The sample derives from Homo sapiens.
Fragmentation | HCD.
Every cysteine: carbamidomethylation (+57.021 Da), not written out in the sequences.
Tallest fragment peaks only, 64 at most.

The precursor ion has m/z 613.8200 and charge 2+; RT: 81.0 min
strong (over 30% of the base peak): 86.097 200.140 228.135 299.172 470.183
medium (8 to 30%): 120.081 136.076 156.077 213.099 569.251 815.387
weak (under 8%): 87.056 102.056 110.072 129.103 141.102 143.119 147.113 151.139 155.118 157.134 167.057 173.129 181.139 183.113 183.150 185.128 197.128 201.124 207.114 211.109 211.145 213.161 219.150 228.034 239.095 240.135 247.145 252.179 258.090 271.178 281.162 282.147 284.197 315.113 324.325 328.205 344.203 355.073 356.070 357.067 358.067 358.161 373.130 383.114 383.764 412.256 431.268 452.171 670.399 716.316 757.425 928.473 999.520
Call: NIAIVFVPCGH
Match confidence: 99%
Chemical formula: C56H87N15O14S
Monoisotopic mass: 1225.6278 Da
Precursor mass error: -1.9 ppm
Intensity explained: 80%
Bonds covered: 9 of 10
Organism: Homo sapiens
Order not fixed by the main ion series: N1-I2
Assignments:
immonium L/I	86.097
a1	87.056
immonium H	110.072
immonium F	120.081
y1	156.077
int. IA-28	157.134
int. IA	185.128
int. VP	197.128
a2	200.140
b2-17	211.109
y2	213.099
int. IV	213.161
int. VF-28	219.150
b2	228.135
int. VF	247.145
int. PC	258.090
a3	271.178
b3-18	281.162
b3-17	282.147
int. AIV	284.197
b3	299.172
int. PCG	315.113
y3	373.130
b4	412.256
int. AIVF	431.268
y4-18	452.171
y4	470.183
y5	569.251
y6	716.316
y7	815.387
y8	928.473
y9	999.520